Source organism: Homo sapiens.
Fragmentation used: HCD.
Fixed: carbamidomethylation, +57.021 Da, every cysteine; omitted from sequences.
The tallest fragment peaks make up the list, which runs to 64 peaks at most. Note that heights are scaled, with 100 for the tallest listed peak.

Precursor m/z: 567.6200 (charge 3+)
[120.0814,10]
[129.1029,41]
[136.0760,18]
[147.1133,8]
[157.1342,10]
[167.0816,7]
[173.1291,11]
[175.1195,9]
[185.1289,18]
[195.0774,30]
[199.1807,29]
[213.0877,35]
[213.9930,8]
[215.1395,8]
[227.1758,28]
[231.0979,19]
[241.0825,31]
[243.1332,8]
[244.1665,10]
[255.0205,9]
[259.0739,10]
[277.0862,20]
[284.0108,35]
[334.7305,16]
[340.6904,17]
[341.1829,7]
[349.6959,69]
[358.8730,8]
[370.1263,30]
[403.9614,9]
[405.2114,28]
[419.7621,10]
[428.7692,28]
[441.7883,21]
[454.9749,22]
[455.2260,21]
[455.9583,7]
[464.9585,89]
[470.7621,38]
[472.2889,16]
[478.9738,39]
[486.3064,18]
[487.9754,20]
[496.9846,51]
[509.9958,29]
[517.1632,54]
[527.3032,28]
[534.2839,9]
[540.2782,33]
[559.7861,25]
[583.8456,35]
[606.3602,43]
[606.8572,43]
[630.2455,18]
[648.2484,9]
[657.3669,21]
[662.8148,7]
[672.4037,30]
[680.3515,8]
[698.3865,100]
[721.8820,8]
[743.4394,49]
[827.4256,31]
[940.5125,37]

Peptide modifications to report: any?
Yes, list oxidation on M4.

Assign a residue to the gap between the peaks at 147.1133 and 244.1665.
The residue mass of proline (P) is 97.0528, which matches the gap of 97.0532.

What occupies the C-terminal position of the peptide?
K = lysine.

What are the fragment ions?
129.10 -> y1-H2O+; 147.11 -> y1+; 231.10 -> a2+; 241.08 -> b2-H2O+; 244.17 -> y2+; 340.69 -> y6-H2O++; 341.18 -> y3-NH3+; 349.70 -> y6++; 370.13 -> b3-H2O+; 405.21 -> y7-H2O++; 455.23 -> internal PDKN; 470.76 -> y8++; 486.31 -> y4+; 517.16 -> b4-H2O+; 527.30 -> y9++; 583.85 -> y10++; 630.25 -> b5-H2O+; 648.25 -> b5+; 657.37 -> y11++; 698.39 -> y6+; 721.88 -> y12++; 827.43 -> y7+; 940.51 -> y8+

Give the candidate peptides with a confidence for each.
EEEM[Oxidation]IILEPDKNPK
Probability: 99%
Not ruled out: n/a

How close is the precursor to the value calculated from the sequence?
By calculation the m/z is 567.6186, which means an error of +2.5 ppm.

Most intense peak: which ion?
The peak at m/z 698.3865 belongs to y6+, i.e. the last 6 residues (PDKNPK), charge 1+.

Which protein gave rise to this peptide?
Exosome complex component RRP45 (EXOSC9, Q06265), residues 396 to 409.